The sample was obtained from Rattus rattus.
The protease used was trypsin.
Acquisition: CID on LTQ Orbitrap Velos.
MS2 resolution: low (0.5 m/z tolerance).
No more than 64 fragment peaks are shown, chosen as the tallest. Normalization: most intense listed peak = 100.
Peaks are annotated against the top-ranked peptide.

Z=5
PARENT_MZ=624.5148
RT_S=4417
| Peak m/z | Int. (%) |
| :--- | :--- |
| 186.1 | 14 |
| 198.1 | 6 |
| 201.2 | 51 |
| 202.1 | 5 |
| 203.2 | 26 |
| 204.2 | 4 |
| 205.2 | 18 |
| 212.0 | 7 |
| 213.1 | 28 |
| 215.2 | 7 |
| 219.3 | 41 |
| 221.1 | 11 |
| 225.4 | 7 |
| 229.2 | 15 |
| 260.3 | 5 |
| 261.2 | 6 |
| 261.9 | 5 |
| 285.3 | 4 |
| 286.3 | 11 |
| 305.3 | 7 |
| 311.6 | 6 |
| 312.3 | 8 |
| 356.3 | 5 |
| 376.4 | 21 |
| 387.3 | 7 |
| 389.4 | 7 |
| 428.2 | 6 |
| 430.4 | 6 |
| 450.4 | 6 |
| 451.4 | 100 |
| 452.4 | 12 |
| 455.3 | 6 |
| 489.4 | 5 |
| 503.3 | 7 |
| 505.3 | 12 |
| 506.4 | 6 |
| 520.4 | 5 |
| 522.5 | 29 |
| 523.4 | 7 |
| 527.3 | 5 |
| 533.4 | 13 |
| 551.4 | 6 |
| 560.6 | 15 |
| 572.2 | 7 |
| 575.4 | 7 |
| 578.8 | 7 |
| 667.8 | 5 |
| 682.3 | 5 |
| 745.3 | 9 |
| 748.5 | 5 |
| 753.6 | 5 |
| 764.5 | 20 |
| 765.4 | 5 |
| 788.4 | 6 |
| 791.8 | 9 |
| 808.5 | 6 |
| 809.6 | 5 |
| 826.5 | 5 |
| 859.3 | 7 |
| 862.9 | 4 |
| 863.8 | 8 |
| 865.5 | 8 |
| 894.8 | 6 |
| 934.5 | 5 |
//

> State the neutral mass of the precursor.
The m/z less the proton mass (1.00728), all multiplied by 5, is 3117.538 Da.

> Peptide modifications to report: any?
Yes, it bears an iTRAQ 8-plex tag on the N-terminus, carbamidomethylation on C16, oxidation on M18 and an iTRAQ 8-plex tag on K25.

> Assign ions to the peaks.
451.4 y1 +K[iTRAQ8plex] | 522.5 y2 +A | 312.3 y3²⁺ +T | 808.5 y12²⁺ | 376.4 b1 +[iTRAQ8plex]-A | 505.3 b2 +E | 764.5 b5 +GSD | 934.5 b7 +VA | 560.6 b9²⁺ +NA | 452.4 y1 13C | 523.4 y2 13C | 765.4 b5 13C

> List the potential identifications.
[iTRAQ8plex]-AEGSDVANAVLDGADC[Carbamidomethyl]IM[Oxidation]LSGETAK[iTRAQ8plex]
Match confidence: almost certain

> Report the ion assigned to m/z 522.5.
m/z 522.5 is identified as y2, representing the last 2 residues (AK), charge 1+.

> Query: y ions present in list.
y1, y2, y3 and y12.

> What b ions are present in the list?
b1, b2, b5, b7 and b9.